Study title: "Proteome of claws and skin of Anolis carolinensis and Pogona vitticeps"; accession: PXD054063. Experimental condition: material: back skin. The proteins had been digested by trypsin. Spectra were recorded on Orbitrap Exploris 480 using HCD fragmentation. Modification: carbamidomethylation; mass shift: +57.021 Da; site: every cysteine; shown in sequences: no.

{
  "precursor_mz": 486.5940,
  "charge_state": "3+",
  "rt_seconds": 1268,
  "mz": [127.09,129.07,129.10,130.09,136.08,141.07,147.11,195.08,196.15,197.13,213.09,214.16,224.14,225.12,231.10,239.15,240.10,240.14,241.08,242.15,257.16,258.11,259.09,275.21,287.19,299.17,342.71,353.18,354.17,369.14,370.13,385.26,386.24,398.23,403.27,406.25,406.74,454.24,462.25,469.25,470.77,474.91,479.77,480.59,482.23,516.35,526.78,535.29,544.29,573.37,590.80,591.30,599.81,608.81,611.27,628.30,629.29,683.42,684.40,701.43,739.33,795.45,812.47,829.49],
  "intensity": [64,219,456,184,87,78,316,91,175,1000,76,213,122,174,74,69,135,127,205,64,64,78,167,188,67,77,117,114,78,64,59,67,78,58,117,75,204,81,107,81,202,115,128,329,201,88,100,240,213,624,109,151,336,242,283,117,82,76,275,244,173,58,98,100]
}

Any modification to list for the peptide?
Negative.

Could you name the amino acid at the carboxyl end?
K, that is, lysine.

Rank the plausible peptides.
QLEEEQQGLQKK
ID confidence: 99%

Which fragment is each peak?
  129.10 y1-H2O
  130.09 y1-NH3
  147.11 y1
  214.16 a2
  224.14 b2-H2O
  225.12 b2-NH3
  231.10 int EE-CO
  240.10 int EQ-H2O
  241.08 int EE-H2O
  242.15 b2
  257.16 int QK
  258.11 int EQ
  259.09 int EE
  275.21 y2
  287.19 y5++
  299.17 int QGL
  342.71 y6-NH3++
  353.18 b3-H2O
  354.17 b3-NH3
  385.26 y3-H2O
  386.24 y3-NH3
  403.27 y3
  406.74 y7-NH3++
  470.77 y8-H2O++
  479.77 y8++
  480.59 precursor-H2O+++
  482.23 b4-H2O
  516.35 y4
  535.29 y9-H2O++
  544.29 y9++
  573.37 y5
  599.81 y10-H2O++
  608.81 y10++
  611.27 b5-H2O
  684.40 y6-NH3
  701.43 y6
  739.33 b6-H2O
  812.47 y7-NH3
  829.49 y7

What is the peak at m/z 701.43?
mz=701.43; ion=y6; description=the last 6 residues (QGLQKK), charge 1+